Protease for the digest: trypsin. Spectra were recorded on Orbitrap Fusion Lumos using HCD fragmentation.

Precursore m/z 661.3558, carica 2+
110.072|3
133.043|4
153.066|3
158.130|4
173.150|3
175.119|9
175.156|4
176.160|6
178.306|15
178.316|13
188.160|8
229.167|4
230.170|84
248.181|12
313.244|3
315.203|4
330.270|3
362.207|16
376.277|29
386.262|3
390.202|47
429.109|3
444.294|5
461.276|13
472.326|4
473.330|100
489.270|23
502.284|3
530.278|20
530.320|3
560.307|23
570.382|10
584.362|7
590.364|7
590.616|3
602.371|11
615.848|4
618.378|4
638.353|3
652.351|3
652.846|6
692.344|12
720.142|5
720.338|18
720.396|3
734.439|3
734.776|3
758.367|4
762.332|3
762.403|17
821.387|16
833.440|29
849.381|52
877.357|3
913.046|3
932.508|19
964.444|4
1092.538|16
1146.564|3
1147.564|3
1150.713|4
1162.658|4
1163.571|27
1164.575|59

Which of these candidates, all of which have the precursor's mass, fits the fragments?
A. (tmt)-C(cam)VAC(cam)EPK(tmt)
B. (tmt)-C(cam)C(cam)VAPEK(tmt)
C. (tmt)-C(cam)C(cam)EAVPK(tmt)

The answer is A. Tally of matched b and y ions: 11 for A, 5 for B and 5 for C.

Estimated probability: 0.99
Peak annotations: 133.04 -> immonium C(cam); 230.17 -> tag ion; 362.21 -> a1; 376.28 -> y1; 390.20 -> b1; 461.28 -> a2; 473.33 -> y2; 489.27 -> b2; 560.31 -> b3; 584.36 -> y3-H2O; 602.37 -> y3; 652.35 -> p-H2O++; 652.85 -> p-NH3++; 692.34 -> a4; 720.34 -> b4; 762.40 -> y4; 821.39 -> a5; 833.44 -> y5; 849.38 -> b5; 932.51 -> y6